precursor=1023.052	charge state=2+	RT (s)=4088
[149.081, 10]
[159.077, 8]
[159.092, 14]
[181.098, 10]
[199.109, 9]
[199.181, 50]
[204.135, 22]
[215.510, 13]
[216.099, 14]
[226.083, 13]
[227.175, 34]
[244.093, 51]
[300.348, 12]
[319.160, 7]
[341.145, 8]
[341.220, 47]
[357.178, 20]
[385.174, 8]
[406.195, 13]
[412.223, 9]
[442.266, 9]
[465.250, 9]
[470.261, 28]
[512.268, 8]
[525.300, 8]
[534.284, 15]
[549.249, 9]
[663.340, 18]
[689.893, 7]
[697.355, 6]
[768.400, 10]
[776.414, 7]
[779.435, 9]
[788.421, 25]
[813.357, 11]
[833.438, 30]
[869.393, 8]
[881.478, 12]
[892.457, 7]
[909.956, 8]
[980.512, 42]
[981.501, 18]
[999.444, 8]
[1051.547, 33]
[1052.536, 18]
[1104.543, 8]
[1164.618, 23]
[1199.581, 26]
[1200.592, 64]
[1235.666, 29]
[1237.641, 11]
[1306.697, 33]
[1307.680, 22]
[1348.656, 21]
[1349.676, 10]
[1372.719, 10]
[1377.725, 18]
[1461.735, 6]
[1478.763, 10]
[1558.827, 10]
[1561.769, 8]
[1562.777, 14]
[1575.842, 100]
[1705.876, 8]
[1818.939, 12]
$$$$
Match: IINEPTAAALAFGLEKSDGK [0.99]
Molecular formula: C91H149N23O30
Calculated mass: 2044.0841 Da
Intensity explained: 67%
Cleavages seen: 17 of 19
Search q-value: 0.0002
From protein: Heat shock protein 70 (PF3D7_1134000, Q8II24)
Location: 207-226
Species: Plasmodium falciparum
Order taken from the database: G19-K20
What each peak is:
y16: 1575.842
internal NE: 244.093
a2: 199.181
b3: 341.220
y9: 980.512
b2: 227.175
y10: 1051.547
y13: 1306.697
y8: 833.438
y12: 1235.666
b4: 470.261
y16++: 788.421
y11: 1164.618
y2: 204.135
internal INE: 357.178
y14: 1377.725
y6: 663.340
y5: 534.284
internal NE-CO: 216.099
internal NE-H2O: 226.083
y4: 406.195
y18: 1818.939
b9: 881.478
internal PT-H2O: 181.098
y15: 1478.763
y16-NH3: 1558.827
a4: 442.266
internal PTAAA: 412.223
internal PT: 199.109
y18++: 909.956
internal PTAAAL: 525.300
internal NEP: 341.145
y7: 776.414
y3: 319.160
y15-NH3: 1461.735

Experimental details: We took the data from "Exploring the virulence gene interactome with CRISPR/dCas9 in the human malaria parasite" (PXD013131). The sample is from Plasmodium falciparum 3D7. The sample: strain: 3D7. Digestion was done with trypsin. Note that the data were acquired on Q Exactive HF-X with HCD fragmentation.